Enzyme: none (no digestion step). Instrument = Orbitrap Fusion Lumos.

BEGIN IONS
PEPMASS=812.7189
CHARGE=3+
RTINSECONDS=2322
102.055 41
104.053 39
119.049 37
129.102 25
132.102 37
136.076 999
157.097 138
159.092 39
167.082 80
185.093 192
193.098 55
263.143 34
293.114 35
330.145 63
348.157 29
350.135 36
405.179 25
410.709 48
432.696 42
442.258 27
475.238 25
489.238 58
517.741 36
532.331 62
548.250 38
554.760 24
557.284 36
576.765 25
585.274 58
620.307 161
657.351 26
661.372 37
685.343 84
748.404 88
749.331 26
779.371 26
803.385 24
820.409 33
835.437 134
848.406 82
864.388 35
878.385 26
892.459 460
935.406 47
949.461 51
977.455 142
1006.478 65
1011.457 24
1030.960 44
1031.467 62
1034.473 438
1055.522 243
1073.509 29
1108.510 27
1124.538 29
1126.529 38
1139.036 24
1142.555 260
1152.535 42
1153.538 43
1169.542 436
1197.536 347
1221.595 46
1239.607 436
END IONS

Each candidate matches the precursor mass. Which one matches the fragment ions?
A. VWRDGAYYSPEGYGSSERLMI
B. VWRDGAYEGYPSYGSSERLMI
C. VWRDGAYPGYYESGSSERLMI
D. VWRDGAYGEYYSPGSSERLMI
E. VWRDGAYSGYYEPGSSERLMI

The answer is B. Counting the matched b and y ions gives 14 for A, 20 for B, 14 for C, 17 for D and 12 for E.

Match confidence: 99%
Peaks accounted for: {"y1": 132.102, "y2": 263.143, "y4": 532.331, "y5": 661.372, "y6": 748.404, "y7": 835.437, "y8": 892.459, "y9": 1055.522, "y10": 1142.555, "y11": 1239.607, "y11^2": 620.307, "b3": 442.258, "b4": 557.284, "b6": 685.343, "b7": 848.406, "b8": 977.455, "b9": 1034.473, "b9^2": 517.741, "b10": 1197.536, "b18^2": 1030.960, "y10-H2O": 1124.538, "y11-H2O": 1221.595, "a6": 657.351, "a7": 820.409, "a8": 949.461, "a9": 1006.478, "a10": 1169.542, "PS-CO internal": 157.097, "PS-H2O internal": 167.082, "PS internal": 185.093, "YE internal": 293.114, "YPS-H2O internal": 330.145, "YPS internal": 348.157, "YEG internal": 350.135, "GYPS internal": 405.179, "imm(E)": 102.055, "imm(M)": 104.053, "imm(Y)": 136.076, "imm(W)": 159.092, "b18^2 isotope": 1031.467}